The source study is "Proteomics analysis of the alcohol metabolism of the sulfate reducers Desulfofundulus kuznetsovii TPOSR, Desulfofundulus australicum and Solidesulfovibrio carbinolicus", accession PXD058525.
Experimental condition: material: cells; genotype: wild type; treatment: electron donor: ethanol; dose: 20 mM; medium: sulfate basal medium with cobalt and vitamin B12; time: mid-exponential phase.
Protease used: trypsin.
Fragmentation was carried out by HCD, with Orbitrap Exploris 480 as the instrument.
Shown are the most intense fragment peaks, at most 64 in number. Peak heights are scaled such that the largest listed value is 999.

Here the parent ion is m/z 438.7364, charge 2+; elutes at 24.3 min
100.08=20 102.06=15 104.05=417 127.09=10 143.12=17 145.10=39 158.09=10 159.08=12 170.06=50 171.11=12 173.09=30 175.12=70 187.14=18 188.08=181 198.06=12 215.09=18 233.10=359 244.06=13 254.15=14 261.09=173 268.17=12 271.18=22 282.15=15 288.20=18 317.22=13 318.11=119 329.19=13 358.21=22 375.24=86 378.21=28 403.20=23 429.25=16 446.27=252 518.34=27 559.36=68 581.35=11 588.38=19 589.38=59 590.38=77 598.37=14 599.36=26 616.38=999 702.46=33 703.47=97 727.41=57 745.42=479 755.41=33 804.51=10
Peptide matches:
#1 MEGLASLR (confidence 99%)
Calculated monoisotopic mass: 875.4535 Da
Mass error: +5.4 ppm
Intensity explained: 79%
Cleavages seen: 7 of 7
Protein match: Small ribosomal subunit protein uS5 (rpsE, A0A4P6HNS7)
Peak identities:
- 616.38: y6
- 745.42: y7
- 104.05: M immonium
- 233.10: a2
- 446.27: y4
- 261.09: b2
- 318.11: b3
- 375.24: y3
- 175.12: y1
- 559.36: y5
- 727.41: y7-H2O
- 599.36: y6-NH3
- 358.21: y3-NH3
- 271.18: y2-NH3
- 288.20: y2
- 143.12: internal GL-CO
- 429.25: y4-NH3
- 102.06: E immonium
- 598.37: y6-H2O
- 329.19: internal GLAS
- 159.08: internal AS
- 171.11: internal GL
- 158.09: y1-NH3